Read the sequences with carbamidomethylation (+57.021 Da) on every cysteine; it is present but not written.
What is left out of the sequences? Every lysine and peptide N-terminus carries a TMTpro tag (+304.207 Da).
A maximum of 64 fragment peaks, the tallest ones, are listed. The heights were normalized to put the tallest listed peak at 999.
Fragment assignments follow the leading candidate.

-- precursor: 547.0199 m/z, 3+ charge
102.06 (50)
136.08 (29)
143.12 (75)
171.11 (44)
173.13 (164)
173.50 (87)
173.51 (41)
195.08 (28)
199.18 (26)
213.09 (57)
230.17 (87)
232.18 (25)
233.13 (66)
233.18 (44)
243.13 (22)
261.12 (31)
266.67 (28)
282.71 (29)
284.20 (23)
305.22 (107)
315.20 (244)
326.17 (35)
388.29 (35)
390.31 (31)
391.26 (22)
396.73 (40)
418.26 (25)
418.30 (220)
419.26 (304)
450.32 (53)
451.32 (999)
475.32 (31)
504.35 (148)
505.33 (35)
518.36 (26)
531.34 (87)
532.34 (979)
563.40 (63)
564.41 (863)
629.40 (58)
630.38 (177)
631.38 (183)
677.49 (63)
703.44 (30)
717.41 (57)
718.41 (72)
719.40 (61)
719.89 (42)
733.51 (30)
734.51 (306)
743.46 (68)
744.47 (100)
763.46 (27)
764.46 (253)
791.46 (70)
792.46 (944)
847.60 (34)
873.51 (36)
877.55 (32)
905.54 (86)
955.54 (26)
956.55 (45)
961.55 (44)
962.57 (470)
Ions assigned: 451.32 is y1 +K, 564.41 is y2 +L, 282.71 is y2 2+, 677.49 is y3 +I, 734.51 is y4 +G, 847.60 is y5 +L, 792.46 is b4, 905.54 is b5 +L, 962.57 is b6 +G, 764.46 is a4, 877.55 is a5, 143.12 is int(LG-CO), 171.11 is int(LG), 284.20 is int(LLG), 305.22 is whole tag
ID: M(+15.99)LNLLGILK
ID confidence: 95%
Elemental formula: C63[13C]14H137N13[15N]4O18S | Theoretical neutral mass: 1638.0399 Da | Precursor error: -1.3 ppm | Intensity explained: 50% | Bonds covered: 5 of 8 | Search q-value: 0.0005 | Protein: Intraflagellar transport protein 81 homolog (Ift81, O35594) | Location: 65-73 | Organism: Mus musculus | Observed mass: 1638.038 Da | Order not shown by the fragments: M1-L4

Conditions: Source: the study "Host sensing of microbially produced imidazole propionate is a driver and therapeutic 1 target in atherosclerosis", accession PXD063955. Taxonomy: Mus musculus. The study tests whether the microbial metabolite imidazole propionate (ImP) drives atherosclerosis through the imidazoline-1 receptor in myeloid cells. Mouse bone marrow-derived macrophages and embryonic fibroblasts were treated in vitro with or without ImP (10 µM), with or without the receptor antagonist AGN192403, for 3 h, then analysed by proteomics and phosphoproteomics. Protease used: trypsin. Recorded with HCD fragmentation (instrument: Orbitrap Fusion).